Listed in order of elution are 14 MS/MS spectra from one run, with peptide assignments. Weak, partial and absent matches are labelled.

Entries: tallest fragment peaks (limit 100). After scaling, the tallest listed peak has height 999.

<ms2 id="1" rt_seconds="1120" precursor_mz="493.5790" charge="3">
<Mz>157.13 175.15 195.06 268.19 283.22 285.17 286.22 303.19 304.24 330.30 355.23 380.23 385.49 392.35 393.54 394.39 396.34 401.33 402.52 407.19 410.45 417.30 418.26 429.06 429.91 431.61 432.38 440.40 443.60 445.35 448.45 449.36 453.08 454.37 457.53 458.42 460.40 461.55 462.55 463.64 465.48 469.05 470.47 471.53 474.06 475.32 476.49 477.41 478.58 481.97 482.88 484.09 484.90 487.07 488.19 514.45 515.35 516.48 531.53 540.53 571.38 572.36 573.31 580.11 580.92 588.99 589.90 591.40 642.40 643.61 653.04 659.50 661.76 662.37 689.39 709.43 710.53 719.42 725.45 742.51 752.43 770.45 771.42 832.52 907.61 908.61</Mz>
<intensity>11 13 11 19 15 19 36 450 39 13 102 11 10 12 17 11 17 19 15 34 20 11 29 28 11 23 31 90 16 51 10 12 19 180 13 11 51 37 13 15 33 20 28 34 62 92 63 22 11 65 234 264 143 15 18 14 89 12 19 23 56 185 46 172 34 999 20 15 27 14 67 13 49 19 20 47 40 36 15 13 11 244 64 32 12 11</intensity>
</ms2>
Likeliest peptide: RPYAPGQHGPN(+0.98)QR (secure)
Matched intensity: 58%
Precursor neutral mass: 1477.715 Da
Residues whose order the peaks leave open: R1-G6, Q12-R13
Ion assignments:
y2-NH3: 286.22
y2: 303.19
y6(2+) or y10(3+): 355.23
y3: 418.26
b8(2+): 454.37
b9(2+): 482.88
y4: 515.35
y4 M+1: 516.48
y5: 572.36
y5 M+1: 573.31
b11-H2O(2+): 580.11
b11(2+): 588.99
b6: 642.40
y6: 709.43
b7: 770.45
b7 M+1: 771.42

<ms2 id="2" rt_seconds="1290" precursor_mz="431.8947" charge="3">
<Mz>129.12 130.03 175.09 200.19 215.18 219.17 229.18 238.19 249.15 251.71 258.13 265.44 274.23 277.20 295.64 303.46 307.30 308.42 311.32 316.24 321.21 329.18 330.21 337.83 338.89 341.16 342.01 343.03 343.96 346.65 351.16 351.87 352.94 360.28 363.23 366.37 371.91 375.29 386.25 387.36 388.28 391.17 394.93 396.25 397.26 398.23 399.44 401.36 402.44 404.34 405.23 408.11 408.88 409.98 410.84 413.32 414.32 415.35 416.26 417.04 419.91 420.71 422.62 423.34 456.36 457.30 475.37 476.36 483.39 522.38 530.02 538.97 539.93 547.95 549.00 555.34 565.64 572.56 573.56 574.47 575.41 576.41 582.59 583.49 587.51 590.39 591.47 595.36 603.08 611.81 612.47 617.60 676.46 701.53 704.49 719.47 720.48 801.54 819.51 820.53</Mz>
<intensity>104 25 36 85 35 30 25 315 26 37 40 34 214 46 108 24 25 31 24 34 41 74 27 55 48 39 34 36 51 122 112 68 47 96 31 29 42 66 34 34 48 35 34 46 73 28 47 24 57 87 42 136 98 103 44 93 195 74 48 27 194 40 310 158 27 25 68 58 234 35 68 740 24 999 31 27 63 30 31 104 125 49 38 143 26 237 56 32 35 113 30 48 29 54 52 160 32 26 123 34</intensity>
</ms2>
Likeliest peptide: AKEFVEN(+0.98)AKEK (secure)
Matched intensity: 49%
Precursor neutral mass: 1292.662 Da
Residues whose order the peaks leave open: K9-E10
Ion assignments:
y1-H2O: 129.12
b2: 200.19
y4(2+): 238.19
y5(2+): 295.64
b3: 329.18
y6(2+): 360.28
y3: 404.34
y7(2+): 409.98
y4: 475.37
y8(2+): 483.39
y9-H2O(2+): 538.97
y9(2+): 547.95
b10(2+): 574.47
b5: 575.41
b5 M+1: 576.41
y5: 590.39
y5 M+1: 591.47
y10(2+): 611.81
b6: 704.49
y6: 719.47
y6 M+1: 720.48
b7: 819.51
b7 M+1: 820.53

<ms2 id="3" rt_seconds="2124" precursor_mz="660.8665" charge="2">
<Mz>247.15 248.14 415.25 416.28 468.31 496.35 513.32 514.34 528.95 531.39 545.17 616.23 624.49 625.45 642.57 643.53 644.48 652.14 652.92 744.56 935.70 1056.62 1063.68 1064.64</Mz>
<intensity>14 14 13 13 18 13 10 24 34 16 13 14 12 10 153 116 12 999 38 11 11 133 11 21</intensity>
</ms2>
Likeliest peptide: QK(+8.01)PNTSQLGFGK(+8.01) (favoured)
Precursor neutral mass: 1319.718 Da
Ion assignments:
y10(2+): 528.95
precursor-H2O(2+): 652.14
y10: 1056.62

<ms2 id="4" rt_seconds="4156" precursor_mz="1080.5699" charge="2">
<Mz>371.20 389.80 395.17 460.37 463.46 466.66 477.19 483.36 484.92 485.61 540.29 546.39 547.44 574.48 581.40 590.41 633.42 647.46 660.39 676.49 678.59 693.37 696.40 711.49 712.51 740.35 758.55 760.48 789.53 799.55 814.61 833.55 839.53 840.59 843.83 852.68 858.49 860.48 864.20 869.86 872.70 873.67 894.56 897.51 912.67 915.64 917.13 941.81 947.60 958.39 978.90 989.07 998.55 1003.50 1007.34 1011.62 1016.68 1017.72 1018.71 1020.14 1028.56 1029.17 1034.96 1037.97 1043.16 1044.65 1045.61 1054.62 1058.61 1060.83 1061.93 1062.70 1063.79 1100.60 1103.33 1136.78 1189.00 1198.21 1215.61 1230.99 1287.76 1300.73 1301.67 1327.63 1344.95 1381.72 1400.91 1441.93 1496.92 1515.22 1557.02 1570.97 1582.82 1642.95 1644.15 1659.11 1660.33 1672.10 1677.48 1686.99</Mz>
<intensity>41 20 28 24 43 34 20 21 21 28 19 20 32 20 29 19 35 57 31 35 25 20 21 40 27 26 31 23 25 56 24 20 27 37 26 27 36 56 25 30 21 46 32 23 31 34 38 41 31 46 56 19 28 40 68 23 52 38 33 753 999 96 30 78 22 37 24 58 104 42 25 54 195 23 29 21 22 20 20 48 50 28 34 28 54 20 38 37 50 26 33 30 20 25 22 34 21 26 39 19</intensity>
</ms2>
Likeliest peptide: MNKTDLINAVAEQADLTK(+57.02)K (outside chance)
Precursor neutral mass: 2159.125 Da
Ion assignments:
b5: 590.41
b7-NH3: 799.55
b8-H2O: 912.67
y9: 1060.83
y9 M+1: 1061.93
y11: 1230.99
b12: 1300.73
y12: 1344.95

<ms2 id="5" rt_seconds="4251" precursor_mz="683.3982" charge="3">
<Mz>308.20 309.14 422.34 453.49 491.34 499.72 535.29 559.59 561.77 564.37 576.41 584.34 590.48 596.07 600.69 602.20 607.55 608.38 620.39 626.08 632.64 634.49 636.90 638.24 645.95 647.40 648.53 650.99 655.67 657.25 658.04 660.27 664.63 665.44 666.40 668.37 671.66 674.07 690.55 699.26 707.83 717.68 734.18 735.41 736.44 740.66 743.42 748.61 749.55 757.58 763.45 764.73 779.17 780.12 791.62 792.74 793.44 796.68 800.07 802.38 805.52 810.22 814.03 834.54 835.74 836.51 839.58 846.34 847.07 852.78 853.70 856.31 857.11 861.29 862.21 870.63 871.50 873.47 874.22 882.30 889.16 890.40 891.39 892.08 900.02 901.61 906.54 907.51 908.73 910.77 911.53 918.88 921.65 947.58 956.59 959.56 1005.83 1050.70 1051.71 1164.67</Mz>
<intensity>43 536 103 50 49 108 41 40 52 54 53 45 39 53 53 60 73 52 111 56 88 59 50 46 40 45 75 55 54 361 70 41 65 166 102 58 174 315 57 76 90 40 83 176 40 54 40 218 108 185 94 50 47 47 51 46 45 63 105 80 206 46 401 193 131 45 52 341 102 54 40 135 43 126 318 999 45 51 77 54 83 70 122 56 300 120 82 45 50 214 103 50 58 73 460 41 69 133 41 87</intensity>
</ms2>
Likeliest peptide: K(+8.01)LQLEDVSENK(+8.01)NVIIPGK(+8.01) (secure)
Matched intensity: 42%
Precursor neutral mass: 2047.173 Da
Residues whose order the peaks leave open: Q3-L4, K11-N12, P16-K18
Ion assignments:
y3: 309.14
y4: 422.34
b4: 491.34
y5: 535.29
y10(2+): 564.37
b5: 620.39
y6: 634.49
y12(2+): 657.25
b12(2+): 707.83
b6: 735.41
b6 M+1: 736.44
y7 or b13-H2O(2+): 748.61
b13(2+): 757.58
b14(2+): 814.03
b7: 834.54
b15(2+): 870.63
y16(2+): 900.02
b8: 921.65
y17(2+): 956.59
b9: 1050.70
b9 M+1: 1051.71
b10: 1164.67

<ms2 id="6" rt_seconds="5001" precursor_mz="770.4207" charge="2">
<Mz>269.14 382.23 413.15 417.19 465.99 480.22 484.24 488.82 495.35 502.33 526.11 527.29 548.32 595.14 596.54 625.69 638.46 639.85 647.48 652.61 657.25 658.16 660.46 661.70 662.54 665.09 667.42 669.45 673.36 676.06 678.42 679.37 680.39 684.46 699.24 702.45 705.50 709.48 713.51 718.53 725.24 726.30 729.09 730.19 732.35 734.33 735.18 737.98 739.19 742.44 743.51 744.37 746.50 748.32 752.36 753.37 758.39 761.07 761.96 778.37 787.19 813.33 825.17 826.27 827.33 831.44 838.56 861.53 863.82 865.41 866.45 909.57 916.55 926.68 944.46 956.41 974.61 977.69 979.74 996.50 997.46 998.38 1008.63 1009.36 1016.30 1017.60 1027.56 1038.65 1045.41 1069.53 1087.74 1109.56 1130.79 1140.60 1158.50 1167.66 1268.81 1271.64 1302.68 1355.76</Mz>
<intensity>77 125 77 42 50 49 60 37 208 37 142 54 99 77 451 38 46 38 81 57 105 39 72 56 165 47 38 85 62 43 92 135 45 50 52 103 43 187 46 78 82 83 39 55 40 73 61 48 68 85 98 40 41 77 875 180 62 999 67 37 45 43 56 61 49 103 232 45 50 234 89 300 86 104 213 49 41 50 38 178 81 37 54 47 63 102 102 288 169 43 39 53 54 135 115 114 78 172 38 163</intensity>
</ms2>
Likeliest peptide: AISTEEAEITLINK(+8.01) (secure)
Matched intensity: 44%
Precursor neutral mass: 1538.827 Da
Residues whose order the peaks leave open: A1-I2, N13-K14
Ion assignments:
y2: 269.14
y3: 382.23
b5-H2O: 484.24
y4: 495.35
b5: 502.33
y5: 596.54
y12-H2O(2+): 669.45
y12(2+): 678.42
b7: 702.45
y6: 709.48
precursor-H2O(2+): 761.07
b8-H2O: 813.33
b8: 831.44
y7: 838.56
y8: 909.57
b9: 944.46
b10-H2O: 1027.56
y9: 1038.65
b10: 1045.41
b11-H2O: 1140.60
b11: 1158.50
y10: 1167.66
y11: 1268.81
b12: 1271.64
y12: 1355.76

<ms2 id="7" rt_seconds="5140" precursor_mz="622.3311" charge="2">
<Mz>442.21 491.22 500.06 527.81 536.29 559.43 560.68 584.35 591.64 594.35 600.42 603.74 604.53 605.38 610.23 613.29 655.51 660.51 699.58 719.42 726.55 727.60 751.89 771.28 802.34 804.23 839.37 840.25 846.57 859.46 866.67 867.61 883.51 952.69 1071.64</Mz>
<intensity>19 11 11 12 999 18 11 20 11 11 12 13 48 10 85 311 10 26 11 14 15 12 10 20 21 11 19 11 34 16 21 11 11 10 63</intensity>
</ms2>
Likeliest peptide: ATPQWFASISK(+8.01) (uncertain)
Precursor neutral mass: 1242.648 Da
Ion assignments:
y9(2+): 536.29
b5: 584.35
precursor-H2O(2+): 613.29
y6: 660.51
b7: 802.34
y7: 846.57

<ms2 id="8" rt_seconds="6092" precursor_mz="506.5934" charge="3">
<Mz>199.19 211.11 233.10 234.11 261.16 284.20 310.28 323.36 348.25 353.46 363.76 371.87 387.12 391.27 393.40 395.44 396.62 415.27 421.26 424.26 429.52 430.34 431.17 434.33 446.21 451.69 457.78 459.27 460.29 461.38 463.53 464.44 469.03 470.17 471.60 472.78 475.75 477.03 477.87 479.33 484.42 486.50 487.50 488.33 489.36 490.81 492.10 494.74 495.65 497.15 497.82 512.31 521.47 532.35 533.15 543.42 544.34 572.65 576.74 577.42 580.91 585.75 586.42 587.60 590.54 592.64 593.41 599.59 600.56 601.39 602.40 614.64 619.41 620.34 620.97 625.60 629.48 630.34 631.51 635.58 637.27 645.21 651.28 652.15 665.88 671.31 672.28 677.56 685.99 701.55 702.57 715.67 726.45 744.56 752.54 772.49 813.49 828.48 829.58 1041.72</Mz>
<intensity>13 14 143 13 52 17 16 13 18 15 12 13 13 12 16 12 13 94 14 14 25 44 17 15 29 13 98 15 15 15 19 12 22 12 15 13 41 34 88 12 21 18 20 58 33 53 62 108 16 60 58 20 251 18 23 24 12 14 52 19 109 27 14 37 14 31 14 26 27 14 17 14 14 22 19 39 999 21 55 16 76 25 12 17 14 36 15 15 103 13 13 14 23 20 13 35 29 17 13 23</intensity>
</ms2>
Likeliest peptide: (+26.02)-SFSEPDASKLPWK (favoured)
Precursor neutral mass: 1516.758 Da
Ion assignments:
a2: 233.10
b2: 261.16
y7(2+) or b8-H2O(2+): 415.27
y3: 430.34
y3 M+1: 431.17
b4: 477.03
b9(2+): 488.33
y9(2+): 521.47
y4: 543.42
y10(2+): 585.75
y11(2+): 629.48
b12(2+): 685.99
y9: 1041.72

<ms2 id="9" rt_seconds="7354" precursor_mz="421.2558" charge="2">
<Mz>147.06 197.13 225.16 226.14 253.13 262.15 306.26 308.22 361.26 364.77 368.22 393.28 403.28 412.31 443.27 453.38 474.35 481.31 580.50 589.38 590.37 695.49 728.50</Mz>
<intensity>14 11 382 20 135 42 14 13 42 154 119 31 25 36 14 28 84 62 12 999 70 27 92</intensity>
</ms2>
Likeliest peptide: no peptide assigned
Precursor neutral mass: 840.497 Da

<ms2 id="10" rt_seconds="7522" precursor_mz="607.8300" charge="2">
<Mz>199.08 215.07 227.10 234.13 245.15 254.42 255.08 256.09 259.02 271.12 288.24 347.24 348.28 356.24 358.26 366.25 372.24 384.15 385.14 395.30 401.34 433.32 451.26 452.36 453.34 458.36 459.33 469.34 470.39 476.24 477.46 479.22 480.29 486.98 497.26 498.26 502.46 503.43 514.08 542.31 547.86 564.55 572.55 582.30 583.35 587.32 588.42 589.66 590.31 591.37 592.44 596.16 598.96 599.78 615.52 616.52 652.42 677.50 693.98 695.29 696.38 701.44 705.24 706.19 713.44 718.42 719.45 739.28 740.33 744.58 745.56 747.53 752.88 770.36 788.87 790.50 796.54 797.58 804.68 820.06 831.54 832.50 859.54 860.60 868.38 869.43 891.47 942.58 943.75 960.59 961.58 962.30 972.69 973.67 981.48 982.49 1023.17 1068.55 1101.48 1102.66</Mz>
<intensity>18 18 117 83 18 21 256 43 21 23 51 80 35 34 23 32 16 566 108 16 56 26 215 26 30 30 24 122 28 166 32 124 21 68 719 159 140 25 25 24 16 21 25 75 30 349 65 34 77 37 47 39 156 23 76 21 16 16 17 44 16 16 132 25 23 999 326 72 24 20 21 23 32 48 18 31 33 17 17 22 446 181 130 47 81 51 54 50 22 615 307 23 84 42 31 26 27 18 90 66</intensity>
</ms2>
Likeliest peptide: (+26.02)-IDELIEEISK (favoured)
Precursor neutral mass: 1213.645 Da
Ion assignments:
a2: 227.10
y2: 234.13
b2: 255.08
y3: 347.24
a3: 356.24
b3: 384.15
b3 M+1: 385.14
a4: 469.34
y4: 476.24
b4-H2O: 479.22
b4-H2O M+1: 480.29
b4: 497.26
b4 M+1: 498.26
a5: 582.30
precursor-H2O(2+): 598.96
y6: 718.42
y6 M+1: 719.45
b6: 739.28
b6 M+1: 740.33
y7: 831.54
y7 M+1: 832.50
b7: 868.38
b7 M+1: 869.43
y8-H2O: 942.58
y8-H2O M+1: 943.75
y8: 960.59
y8 M+1: 961.58
b8: 981.48
b9: 1068.55

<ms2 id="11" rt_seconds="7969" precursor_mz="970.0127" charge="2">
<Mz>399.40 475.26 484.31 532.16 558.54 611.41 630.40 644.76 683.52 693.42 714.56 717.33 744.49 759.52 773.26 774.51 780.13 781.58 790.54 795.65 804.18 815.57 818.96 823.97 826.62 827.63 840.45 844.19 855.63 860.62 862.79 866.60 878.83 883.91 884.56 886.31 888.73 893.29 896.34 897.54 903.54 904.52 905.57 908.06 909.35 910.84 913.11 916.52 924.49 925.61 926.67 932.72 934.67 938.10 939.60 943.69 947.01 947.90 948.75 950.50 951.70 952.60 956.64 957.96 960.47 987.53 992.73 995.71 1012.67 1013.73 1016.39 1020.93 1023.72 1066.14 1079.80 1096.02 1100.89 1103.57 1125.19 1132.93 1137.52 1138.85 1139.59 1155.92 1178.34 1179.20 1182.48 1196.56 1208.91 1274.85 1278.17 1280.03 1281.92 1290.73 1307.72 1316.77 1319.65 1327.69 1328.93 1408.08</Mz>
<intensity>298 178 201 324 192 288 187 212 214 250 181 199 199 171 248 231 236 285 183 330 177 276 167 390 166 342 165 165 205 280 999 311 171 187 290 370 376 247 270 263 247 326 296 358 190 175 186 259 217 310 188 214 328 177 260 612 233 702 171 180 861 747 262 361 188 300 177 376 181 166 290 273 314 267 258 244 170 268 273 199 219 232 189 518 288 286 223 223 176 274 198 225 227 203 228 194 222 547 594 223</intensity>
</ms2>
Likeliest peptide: unidentified
Precursor neutral mass: 1938.011 Da

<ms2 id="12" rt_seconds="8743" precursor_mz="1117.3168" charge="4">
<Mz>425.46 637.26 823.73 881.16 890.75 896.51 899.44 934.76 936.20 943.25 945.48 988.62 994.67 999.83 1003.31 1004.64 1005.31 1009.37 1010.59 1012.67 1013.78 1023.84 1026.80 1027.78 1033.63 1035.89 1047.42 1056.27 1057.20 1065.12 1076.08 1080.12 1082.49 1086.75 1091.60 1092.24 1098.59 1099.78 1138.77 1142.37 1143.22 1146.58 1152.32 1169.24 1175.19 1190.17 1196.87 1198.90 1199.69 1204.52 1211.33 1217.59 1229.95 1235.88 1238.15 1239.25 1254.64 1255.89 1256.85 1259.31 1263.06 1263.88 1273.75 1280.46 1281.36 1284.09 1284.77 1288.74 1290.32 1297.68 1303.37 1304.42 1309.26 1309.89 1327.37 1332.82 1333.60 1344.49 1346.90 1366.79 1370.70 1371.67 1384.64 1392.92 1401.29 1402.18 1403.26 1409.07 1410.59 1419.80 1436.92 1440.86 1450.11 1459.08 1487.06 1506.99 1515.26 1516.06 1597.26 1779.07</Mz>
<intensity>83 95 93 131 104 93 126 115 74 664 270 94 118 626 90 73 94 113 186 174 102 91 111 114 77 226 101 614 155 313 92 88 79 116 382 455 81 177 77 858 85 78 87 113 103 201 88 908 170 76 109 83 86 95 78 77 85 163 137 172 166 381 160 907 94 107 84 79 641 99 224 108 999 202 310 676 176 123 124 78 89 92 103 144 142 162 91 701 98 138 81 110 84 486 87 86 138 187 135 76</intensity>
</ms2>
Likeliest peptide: QIDIAGPGFINFYLDNQYLTAIIPEAIEKGDQFGHVNESK selected as M+1 (probable)
Matched intensity: 54%
Precursor neutral mass: 4465.238 Da (M+1 peak)
Residues whose order the peaks leave open: Q1-I2, P7-F9, N11-F12, P24-K29, G30-K40
Ion assignments:
b9: 899.44
y25(3+): 934.76
y17(2+): 943.25
y18(2+): 999.83
y27-H2O(3+): 1004.64
b10: 1012.67
b10 M+1: 1013.78
y19(2+): 1056.27
y28(3+): 1065.12
y20-H2O(2+): 1082.49
y20(2+): 1091.60
y21(2+): 1142.37
b21-H2O(2+): 1169.24
y22(2+): 1198.90
y11: 1217.59
b12: 1273.75
y23(2+): 1280.46
y34(3+): 1290.32
y35(3+): 1309.26
y36(3+): 1332.82
y24(2+): 1344.49
y37(3+): 1370.70
y25(2+): 1401.29
y38(3+): 1409.07
b13: 1436.92
y26(2+): 1459.08
y27(2+): 1515.26
y28(2+): 1597.26
b16: 1779.07

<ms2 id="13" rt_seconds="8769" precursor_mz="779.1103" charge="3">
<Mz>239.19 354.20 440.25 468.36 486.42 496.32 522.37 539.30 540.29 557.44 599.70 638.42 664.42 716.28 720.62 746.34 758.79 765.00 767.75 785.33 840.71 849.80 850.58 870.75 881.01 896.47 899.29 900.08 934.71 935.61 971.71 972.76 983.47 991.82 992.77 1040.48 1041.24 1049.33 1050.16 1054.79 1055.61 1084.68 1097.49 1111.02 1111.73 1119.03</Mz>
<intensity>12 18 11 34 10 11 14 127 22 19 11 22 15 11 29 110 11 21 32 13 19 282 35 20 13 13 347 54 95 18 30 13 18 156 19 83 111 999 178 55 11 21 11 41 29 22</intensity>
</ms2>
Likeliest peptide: (+26.02)-VLDNAVEELELITGQKPLVTK (probable)
Matched intensity: 70%
Precursor neutral mass: 2334.309 Da
Residues whose order the peaks leave open: V1-L2, L9-L11, G14-K21
Ion assignments:
b4: 468.36
b5: 539.30
b5 M+1: 540.29
b6: 638.42
y13(2+): 720.62
y15(2+): 849.80
y8: 870.75
y16(2+): 899.29
y17(2+): 934.71
y9: 971.71
y9 M+1: 972.76
y18(2+): 991.82
y19-H2O(2+) or y19-NH3(2+): 1040.48
y19(2+): 1049.33
y10: 1084.68

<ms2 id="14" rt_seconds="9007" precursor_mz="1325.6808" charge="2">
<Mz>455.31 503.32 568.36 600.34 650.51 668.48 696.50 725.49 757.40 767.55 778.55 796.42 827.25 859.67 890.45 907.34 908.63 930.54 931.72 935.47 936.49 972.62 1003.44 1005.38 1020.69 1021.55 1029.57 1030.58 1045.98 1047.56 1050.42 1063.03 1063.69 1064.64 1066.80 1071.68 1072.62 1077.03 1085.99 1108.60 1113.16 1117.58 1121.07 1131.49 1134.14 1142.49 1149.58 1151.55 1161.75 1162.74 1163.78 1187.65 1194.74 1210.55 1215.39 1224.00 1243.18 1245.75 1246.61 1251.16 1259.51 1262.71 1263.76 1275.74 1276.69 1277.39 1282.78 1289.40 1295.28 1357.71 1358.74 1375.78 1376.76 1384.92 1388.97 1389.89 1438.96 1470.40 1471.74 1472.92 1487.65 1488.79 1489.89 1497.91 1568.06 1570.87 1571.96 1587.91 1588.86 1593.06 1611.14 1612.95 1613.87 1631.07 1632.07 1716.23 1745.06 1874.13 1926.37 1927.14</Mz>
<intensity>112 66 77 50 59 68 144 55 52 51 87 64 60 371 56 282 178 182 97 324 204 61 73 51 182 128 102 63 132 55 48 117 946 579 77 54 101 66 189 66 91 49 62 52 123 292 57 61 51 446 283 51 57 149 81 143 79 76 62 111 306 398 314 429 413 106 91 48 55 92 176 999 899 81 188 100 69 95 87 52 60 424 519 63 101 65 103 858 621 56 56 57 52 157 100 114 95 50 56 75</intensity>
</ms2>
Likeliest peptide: (+57.02)-MSQVFQEINQIIVKPLDEIYAD (outside chance); MSQVFQE(+57.02)INQIIVKPLDEIYAD (outside chance)
Precursor neutral mass: 2649.347 Da
Ion assignments for the leading candidate:
b4: 503.32
b5: 650.51
y6: 725.49
b6: 778.55
b7-NH3: 890.45
b7 or b15(2+): 907.34
y8: 935.47
y8 M+1: 936.49
b8-NH3: 1003.44
b8: 1020.69
b8 M+1: 1021.55
y9: 1063.69
y9 M+1: 1064.64
b9-NH3: 1117.58
b19(2+): 1142.49
y10: 1162.74
y10 M+1: 1163.78
b20(2+): 1224.00
b10-NH3: 1245.75
b10-NH3 M+1: 1246.61
b21(2+): 1259.51
b10: 1262.71
b10 M+1: 1263.76
y11: 1275.74
y11 M+1: 1276.69
b11-H2O: 1357.71
b11-NH3: 1358.74
b11: 1375.78
b11 M+1: 1376.76
y12: 1388.97
y12 M+1: 1389.89
b12-NH3: 1471.74
b12-NH3 M+1: 1472.92
b12: 1488.79
b13-NH3: 1570.87
b13: 1587.91
b13 M+1: 1588.86
y14-H2O: 1612.95
y14: 1631.07
y14 M+1: 1632.07
b14: 1716.23

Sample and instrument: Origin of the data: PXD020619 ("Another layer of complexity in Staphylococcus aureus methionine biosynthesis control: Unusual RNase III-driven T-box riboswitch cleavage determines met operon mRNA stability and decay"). Species sampled: Staphylococcus aureus subsp. aureus str. Newman. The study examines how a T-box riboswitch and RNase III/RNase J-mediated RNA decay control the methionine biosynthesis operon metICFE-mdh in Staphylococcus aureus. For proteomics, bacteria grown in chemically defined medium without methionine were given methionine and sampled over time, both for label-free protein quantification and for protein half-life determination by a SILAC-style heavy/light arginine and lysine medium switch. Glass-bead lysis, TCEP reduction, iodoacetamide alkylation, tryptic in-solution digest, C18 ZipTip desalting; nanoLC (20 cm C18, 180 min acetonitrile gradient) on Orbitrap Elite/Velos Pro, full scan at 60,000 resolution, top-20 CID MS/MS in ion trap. The digestion used trypsin. Fragmentation | CID. Fragment masses are of low resolution, good to about 0.5 m/z.